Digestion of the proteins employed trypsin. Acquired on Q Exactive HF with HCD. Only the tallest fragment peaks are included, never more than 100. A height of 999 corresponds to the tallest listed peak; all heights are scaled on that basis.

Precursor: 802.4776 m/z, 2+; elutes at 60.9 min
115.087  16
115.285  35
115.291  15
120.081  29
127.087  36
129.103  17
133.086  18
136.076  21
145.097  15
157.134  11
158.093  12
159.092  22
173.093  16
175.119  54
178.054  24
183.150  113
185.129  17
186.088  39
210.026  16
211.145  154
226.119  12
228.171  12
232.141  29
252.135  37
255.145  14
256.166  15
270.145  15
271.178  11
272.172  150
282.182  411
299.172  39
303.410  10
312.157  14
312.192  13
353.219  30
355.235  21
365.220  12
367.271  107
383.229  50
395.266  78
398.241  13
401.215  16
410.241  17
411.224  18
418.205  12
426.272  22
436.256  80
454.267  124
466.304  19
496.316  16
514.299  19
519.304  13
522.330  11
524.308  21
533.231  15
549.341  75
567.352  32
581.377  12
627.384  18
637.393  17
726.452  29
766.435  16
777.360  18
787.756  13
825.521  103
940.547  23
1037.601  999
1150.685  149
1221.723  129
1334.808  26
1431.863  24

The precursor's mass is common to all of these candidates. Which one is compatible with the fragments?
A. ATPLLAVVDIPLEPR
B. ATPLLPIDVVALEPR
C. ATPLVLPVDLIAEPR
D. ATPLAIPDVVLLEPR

D

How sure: 99%
Assignments: 145.097 (a2); 157.134 (int. LA-CO); 158.093 (y1-NH3); 173.093 (b2); 175.119 (y1); 183.150 (int. PL-CO); 185.129 (int. LA); 211.145 (int. PL); 252.135 (b3-H2O); 255.145 (y2-NH3); 270.145 (b3); 272.172 (y2); 282.182 (int. PLA); 312.157 (int. PDV); 312.192 (int. TPL); 355.235 (a4); 365.220 (b4-H2O); 383.229 (b4); 395.266 (int. PLAI); 401.215 (y3); 411.224 (int. PDVV); 426.272 (a5); 436.256 (b5-H2O); 454.267 (b5); 514.299 (y4); 519.304 (y9²⁺); 524.308 (int. PDVVL); 549.341 (b6-H2O); 567.352 (b6); 627.384 (y5); 637.393 (int. PDVVLL); 726.452 (y6); 825.521 (y7); 940.547 (y8); 1037.601 (y9); 1150.685 (y10); 1221.723 (y11); 1334.808 (y12); 1431.863 (y13)